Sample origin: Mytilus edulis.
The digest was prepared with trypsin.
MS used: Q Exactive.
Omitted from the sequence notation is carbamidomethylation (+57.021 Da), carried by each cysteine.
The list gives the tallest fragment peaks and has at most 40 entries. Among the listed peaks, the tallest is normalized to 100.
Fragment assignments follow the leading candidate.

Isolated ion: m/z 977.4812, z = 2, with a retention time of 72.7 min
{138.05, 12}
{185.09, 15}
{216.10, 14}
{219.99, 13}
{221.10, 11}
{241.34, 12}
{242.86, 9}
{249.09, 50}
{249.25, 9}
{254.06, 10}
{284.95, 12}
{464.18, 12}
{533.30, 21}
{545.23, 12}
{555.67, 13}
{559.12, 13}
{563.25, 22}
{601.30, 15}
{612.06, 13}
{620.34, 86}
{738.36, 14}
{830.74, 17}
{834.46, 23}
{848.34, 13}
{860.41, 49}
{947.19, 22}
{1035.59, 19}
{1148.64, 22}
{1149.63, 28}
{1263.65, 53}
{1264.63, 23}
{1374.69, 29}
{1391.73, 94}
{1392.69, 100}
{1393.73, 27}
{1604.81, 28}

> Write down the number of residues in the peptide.
It has 18 residues.

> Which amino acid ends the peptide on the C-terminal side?
That is arginine (R).

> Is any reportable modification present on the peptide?
Yes, it is modified: oxidation on M1.

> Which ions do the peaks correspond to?
y5 (533.30) | y6 +S (620.34) | y8 +TI (834.46) | y11 +NSL (1148.64) | y12 +D (1263.65) | y13 +Q (1391.73) | y15 +NV (1604.81) | b2 +M(+15.99)T (249.09) | b4 +TN (464.18) | b5 +V (563.25) | y13-NH3 (1374.69) | b2-CH4SO (185.09) | b5-H2O (545.23) | a2 (221.10) | int(TN) (216.10)

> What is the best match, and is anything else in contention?
M(+15.99)TTNVQDNSLTISGTISR 99%

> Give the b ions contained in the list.
b2, b4 and b5.

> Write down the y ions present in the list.
y5, y6, y8, y11, y12, y13 and y15.

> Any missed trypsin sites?
None.

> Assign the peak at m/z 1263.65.
m/z 1263.65 is identified as y12, representing the last 12 residues (DNSLTISGTISR), charge 1+.